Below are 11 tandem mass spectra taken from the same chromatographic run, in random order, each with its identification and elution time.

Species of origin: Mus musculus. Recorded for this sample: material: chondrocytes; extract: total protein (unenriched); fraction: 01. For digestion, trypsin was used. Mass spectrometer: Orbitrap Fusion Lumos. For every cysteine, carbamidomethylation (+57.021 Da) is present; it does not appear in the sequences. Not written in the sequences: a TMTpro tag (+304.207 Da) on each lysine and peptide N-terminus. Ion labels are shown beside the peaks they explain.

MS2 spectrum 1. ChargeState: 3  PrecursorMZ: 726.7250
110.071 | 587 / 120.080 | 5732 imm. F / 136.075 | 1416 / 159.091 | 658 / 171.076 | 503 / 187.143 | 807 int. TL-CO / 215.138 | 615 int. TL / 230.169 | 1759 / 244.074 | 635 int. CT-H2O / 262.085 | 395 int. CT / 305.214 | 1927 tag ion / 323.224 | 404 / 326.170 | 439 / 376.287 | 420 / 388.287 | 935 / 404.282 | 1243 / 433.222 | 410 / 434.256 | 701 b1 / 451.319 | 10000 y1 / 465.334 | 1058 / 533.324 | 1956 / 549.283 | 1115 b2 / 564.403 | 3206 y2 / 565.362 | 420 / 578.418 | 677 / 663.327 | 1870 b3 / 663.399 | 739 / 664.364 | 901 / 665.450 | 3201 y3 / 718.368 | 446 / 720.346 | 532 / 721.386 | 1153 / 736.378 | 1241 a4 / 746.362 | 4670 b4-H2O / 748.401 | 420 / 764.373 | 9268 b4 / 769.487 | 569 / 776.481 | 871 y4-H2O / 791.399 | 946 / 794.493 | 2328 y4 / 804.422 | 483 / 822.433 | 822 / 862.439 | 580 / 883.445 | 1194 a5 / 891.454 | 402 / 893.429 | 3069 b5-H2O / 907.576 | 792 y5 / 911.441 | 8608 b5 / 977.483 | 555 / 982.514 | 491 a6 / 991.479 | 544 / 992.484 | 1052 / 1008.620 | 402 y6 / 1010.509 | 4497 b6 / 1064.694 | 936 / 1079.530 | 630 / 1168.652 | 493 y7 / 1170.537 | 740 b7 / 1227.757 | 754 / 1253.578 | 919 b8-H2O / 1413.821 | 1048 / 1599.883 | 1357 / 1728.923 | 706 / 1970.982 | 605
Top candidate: EDNTFVCTLETLK
Chance of being right: 0.99
RT: 109.1 min

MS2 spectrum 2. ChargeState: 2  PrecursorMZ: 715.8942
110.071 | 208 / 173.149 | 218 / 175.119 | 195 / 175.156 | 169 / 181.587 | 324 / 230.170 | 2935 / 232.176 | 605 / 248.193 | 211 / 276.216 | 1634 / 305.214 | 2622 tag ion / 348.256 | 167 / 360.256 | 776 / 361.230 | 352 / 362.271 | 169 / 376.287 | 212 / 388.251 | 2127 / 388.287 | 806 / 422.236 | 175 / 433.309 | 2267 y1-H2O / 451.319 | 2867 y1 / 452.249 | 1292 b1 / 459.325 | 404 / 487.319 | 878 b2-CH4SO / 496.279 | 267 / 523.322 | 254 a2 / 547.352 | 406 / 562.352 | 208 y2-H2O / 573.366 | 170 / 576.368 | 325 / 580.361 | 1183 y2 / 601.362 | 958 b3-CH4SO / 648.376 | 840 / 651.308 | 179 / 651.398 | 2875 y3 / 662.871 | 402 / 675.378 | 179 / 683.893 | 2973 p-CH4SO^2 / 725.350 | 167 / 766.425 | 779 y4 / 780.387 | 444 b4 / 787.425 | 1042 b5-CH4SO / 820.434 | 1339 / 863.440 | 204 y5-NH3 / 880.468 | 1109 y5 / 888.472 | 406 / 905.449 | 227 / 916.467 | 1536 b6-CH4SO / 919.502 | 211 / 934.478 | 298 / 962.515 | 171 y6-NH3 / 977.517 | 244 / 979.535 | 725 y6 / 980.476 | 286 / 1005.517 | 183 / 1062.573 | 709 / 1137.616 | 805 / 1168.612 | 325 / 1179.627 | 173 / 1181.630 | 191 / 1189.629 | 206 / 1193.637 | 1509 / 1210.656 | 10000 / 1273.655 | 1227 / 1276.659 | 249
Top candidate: M(ox)VNDAEK
Chance of being right: 0.99
RT: 38.3 min

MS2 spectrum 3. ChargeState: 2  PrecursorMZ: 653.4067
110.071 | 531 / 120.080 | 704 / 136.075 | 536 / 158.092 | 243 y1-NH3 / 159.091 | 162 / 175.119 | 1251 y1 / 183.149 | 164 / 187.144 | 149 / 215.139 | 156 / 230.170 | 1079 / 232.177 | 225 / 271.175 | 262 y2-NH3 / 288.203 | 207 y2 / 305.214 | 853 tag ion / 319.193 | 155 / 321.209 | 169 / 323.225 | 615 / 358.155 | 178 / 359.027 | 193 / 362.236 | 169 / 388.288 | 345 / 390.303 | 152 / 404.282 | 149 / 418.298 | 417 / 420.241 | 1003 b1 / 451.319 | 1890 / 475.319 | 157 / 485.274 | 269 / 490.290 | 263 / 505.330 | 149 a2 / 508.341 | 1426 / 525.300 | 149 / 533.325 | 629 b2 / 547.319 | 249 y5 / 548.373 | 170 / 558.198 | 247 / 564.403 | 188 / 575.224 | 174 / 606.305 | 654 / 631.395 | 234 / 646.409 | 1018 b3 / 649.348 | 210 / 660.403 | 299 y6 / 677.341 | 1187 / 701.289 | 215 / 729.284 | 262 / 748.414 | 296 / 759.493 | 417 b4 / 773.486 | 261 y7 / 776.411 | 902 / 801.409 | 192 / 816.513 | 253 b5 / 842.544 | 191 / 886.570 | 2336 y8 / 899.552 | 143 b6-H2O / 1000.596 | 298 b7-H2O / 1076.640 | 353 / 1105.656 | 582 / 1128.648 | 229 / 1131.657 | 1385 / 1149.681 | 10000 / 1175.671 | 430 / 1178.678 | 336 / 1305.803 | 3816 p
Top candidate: DLLLGTTLR
Chance of being right: 0.99
RT: 94.0 min

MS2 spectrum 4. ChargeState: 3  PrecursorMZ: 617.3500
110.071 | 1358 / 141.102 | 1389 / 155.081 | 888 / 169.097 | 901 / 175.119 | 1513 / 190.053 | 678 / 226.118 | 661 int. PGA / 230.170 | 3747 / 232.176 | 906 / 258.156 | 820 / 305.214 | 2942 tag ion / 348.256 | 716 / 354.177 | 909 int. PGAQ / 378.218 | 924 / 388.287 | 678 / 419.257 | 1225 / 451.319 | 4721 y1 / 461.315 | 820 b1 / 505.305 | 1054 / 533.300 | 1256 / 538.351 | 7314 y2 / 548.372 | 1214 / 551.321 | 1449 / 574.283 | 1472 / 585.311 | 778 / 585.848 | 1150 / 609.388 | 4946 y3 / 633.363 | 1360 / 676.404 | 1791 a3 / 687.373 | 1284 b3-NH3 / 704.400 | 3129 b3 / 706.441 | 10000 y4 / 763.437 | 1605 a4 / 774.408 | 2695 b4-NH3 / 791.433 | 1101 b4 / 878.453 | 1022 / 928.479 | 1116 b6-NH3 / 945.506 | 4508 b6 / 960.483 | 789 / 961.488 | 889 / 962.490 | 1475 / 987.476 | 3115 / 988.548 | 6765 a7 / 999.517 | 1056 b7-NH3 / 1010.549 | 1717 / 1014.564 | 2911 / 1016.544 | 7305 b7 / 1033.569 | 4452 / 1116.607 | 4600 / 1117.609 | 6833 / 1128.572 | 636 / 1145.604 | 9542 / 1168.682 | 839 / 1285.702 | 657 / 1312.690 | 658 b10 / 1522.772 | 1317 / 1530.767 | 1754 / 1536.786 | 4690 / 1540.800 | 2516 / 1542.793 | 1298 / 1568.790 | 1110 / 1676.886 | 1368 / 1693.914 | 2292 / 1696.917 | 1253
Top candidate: RNESPGAQPASK
Chance of being right: 0.99
RT: 29.9 min

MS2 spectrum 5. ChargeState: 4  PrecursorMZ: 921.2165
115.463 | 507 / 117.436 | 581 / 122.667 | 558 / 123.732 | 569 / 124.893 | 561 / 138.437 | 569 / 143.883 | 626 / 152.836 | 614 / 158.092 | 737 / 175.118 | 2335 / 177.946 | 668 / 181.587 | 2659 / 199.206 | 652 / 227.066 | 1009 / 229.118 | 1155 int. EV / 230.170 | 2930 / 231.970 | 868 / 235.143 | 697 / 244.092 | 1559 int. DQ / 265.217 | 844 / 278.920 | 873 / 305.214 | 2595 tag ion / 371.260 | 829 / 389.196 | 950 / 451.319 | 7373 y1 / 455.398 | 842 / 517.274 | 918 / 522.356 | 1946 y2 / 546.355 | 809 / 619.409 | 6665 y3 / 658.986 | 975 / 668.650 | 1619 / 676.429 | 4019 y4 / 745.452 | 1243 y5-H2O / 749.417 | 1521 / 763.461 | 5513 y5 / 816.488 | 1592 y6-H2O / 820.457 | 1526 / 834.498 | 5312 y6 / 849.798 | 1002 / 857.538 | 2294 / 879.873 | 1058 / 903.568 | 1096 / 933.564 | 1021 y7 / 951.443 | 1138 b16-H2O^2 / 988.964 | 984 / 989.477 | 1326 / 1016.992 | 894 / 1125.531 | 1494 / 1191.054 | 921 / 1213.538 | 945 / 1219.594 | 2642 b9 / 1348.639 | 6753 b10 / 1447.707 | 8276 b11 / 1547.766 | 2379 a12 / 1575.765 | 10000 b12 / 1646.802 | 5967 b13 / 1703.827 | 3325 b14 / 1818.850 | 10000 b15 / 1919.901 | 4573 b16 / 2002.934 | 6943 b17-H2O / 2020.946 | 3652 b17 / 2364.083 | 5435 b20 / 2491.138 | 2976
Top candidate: GTGGNQREDEVQAGDTTVEDQVGTVASGPAK
Chance of being right: 0.99
RT: 65.3 min

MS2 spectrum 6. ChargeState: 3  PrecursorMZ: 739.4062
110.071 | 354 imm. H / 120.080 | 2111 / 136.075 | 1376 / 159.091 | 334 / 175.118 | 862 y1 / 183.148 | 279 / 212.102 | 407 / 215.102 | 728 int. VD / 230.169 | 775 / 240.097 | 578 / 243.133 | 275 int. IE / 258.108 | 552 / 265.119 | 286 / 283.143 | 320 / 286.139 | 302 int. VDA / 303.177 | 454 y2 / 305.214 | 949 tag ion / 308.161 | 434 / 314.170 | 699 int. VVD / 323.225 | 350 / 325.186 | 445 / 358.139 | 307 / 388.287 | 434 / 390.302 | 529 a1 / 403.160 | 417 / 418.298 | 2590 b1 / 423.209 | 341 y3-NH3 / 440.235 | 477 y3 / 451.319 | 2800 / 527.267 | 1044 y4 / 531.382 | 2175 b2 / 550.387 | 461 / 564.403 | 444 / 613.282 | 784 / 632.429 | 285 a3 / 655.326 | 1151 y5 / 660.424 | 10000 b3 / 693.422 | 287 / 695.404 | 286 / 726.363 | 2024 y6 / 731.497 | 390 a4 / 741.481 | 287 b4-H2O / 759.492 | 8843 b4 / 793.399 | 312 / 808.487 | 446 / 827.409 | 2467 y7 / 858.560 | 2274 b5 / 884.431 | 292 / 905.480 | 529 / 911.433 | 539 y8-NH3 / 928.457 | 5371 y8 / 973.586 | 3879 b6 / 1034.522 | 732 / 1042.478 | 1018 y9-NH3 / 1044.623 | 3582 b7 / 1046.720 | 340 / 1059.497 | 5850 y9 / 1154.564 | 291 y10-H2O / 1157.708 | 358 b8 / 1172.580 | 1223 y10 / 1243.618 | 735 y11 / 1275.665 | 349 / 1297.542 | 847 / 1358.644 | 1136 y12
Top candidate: IIEVVDAIMTTAQSHQR
Chance of being right: 0.99
RT: 130.1 min

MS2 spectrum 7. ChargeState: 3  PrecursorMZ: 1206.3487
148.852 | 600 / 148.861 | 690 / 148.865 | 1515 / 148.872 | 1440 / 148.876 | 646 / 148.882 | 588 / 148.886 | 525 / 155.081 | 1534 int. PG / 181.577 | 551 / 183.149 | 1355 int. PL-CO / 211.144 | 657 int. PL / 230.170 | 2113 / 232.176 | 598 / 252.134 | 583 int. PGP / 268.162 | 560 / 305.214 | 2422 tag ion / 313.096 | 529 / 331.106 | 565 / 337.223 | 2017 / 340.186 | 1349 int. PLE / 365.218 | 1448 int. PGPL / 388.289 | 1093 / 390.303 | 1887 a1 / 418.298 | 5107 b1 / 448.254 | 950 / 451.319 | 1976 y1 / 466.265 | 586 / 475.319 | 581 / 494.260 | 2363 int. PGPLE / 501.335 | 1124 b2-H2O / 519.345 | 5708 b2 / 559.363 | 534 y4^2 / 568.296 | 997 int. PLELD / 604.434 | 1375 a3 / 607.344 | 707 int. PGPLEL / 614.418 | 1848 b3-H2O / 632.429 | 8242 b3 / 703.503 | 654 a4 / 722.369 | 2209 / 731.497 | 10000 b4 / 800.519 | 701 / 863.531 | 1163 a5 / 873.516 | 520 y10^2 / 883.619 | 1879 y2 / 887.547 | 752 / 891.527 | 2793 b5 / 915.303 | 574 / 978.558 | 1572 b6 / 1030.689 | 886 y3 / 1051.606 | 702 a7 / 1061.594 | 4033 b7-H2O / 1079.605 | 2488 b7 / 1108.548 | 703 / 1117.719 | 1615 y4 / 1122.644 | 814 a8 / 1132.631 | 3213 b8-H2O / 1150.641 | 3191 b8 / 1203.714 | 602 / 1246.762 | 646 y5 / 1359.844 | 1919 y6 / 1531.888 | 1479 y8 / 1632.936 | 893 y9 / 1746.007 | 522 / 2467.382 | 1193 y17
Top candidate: LTLVCSTAPGPLELDLTGDLESFKK
Chance of being right: 0.99
RT: 122.3 min

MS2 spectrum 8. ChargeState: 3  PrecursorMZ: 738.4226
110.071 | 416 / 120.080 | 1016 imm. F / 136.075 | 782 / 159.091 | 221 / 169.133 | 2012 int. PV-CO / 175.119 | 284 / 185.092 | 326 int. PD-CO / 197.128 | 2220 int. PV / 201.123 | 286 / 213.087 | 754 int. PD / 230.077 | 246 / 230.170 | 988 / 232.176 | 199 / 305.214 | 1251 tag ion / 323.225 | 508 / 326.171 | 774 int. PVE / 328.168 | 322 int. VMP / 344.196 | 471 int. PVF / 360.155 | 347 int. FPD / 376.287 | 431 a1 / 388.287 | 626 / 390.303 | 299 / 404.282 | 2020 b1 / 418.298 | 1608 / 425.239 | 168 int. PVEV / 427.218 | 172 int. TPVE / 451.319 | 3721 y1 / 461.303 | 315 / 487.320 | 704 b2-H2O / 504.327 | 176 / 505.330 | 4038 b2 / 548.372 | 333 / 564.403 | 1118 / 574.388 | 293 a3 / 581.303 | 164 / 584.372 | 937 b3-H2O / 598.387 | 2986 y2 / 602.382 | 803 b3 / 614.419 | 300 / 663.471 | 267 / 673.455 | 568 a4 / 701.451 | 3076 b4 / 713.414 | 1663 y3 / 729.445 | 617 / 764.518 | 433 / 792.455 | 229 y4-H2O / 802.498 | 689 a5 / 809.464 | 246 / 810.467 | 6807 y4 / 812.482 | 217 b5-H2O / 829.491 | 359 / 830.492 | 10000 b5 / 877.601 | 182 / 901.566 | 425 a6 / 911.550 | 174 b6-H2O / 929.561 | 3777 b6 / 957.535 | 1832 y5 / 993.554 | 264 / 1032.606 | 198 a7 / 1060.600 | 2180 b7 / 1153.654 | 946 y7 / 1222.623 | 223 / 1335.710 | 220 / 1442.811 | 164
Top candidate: VTPVEVMPVFPDFK
Chance of being right: 0.99
RT: 119.6 min

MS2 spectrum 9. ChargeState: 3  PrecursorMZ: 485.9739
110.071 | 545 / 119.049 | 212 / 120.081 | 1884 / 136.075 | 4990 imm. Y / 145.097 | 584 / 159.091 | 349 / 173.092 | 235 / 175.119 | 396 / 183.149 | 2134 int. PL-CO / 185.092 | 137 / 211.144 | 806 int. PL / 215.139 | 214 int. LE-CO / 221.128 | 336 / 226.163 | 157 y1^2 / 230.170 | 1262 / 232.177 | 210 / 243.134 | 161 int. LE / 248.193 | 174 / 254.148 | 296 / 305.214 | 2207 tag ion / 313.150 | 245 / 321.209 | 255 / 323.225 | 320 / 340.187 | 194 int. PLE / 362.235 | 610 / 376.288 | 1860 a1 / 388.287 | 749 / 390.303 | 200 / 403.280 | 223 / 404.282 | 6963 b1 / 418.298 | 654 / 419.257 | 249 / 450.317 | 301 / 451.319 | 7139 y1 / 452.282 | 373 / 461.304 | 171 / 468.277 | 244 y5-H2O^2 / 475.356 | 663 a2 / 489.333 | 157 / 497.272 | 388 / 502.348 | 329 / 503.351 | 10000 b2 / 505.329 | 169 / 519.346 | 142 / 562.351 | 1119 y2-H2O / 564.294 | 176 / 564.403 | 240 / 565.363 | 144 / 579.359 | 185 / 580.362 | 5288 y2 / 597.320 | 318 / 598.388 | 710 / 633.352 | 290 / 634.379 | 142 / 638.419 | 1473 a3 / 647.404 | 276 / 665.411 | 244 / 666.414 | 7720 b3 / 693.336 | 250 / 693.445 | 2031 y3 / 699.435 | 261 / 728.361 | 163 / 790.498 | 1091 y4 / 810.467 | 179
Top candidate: VVYPLEK
Chance of being right: 0.99
RT: 83.1 min

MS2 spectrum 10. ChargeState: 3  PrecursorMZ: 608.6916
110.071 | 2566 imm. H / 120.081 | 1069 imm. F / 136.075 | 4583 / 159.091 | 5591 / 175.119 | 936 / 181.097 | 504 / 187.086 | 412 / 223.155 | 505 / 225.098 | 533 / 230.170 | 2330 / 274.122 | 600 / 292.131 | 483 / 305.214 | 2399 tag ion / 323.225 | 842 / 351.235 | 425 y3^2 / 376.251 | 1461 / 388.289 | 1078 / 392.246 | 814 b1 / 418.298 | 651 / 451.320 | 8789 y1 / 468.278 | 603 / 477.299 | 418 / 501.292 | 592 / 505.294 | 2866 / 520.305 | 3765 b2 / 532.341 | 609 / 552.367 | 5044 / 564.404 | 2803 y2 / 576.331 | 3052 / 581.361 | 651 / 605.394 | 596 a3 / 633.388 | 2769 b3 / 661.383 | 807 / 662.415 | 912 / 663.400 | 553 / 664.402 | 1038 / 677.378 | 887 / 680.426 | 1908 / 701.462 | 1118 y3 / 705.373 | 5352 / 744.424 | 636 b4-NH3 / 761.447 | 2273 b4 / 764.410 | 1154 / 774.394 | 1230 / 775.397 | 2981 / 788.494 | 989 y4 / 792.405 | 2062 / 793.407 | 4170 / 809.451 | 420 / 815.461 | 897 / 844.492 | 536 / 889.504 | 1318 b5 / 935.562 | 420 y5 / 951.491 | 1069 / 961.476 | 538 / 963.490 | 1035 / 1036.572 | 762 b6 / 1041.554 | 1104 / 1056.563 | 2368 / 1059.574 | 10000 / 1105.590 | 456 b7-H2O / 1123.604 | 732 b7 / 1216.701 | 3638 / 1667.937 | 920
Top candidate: SQLQQFSHIK
Chance of being right: 0.99
Probable co-eluting peptide: AEAESWYQTK (3+, m/z 607.66): b2 505.29; y2 552.37; b3 576.33; y3 680.43; b4 705.37; b5 792.41
RT: 70.3 min

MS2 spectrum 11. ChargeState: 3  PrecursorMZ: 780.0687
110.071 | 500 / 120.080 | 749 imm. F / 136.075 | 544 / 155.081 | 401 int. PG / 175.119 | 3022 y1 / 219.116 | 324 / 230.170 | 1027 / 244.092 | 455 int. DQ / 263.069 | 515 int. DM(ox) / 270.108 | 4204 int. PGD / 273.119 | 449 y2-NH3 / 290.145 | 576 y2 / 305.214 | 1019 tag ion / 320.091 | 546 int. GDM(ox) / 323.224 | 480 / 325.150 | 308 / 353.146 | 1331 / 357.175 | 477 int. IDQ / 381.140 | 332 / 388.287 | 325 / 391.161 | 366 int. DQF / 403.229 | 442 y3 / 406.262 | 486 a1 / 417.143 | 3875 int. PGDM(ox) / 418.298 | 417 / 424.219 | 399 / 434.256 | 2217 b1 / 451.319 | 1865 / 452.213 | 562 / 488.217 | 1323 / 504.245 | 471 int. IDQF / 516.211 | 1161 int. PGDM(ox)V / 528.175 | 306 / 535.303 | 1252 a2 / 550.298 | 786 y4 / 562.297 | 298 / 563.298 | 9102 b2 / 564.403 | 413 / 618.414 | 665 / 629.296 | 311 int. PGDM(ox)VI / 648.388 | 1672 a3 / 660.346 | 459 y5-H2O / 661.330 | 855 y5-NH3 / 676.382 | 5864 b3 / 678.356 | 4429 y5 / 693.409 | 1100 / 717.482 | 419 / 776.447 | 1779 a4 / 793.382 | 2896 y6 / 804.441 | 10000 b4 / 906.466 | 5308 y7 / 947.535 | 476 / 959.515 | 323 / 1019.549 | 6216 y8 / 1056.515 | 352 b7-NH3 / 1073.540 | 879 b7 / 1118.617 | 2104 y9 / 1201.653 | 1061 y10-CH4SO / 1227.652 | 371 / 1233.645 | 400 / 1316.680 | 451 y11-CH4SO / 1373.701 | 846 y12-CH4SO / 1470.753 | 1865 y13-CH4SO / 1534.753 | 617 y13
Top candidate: EEIQPGDM(ox)VIIDQFIDR
Chance of being right: 0.99
RT: 108.6 min